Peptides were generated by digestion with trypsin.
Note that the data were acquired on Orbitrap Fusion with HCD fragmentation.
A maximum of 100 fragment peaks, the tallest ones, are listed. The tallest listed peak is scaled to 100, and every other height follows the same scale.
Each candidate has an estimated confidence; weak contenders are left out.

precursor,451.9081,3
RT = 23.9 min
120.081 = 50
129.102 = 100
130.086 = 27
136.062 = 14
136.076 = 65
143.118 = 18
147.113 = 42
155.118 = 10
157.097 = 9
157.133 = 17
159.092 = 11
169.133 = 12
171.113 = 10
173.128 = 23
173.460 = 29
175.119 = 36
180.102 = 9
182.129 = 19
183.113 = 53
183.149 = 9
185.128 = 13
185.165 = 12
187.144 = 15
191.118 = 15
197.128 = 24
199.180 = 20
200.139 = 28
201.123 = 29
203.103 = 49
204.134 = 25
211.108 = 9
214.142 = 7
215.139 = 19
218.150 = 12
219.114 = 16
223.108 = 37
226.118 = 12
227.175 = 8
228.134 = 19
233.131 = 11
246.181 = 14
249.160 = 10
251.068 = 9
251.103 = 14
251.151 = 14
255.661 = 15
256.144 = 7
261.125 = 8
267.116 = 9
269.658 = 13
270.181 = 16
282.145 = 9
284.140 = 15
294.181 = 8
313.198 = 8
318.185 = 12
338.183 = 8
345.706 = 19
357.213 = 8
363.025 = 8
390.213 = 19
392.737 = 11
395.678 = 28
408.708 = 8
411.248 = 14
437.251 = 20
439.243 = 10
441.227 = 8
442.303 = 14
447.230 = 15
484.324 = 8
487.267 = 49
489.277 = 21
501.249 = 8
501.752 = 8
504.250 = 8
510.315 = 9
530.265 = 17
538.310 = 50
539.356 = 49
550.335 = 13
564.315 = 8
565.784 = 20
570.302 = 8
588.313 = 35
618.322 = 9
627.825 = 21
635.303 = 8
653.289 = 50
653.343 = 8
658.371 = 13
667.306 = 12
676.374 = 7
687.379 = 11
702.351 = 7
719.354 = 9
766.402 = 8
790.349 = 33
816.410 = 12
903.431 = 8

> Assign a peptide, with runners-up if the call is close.
VGRPQPMTPWGK (confidence 0.99)

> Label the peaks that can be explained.
a2 = 129.102 | b5 = 538.310 | y4 = 487.267 | y1 = 147.113 | y5 = 588.313 | y1-NH3 = 130.086 | y2 = 204.134 | y11++ = 627.825 | y3 = 390.213 | b5++ = 269.658 | y7 = 816.410 | b6++ = 318.185 | immonium W = 159.092 | internal-GRPQ = 439.243 | y6 = 719.354 | b2 = 157.097 | a5 = 510.315 | y5-H2O = 570.302 | b3 = 313.198 | y7++ = 408.708 | b7 = 766.402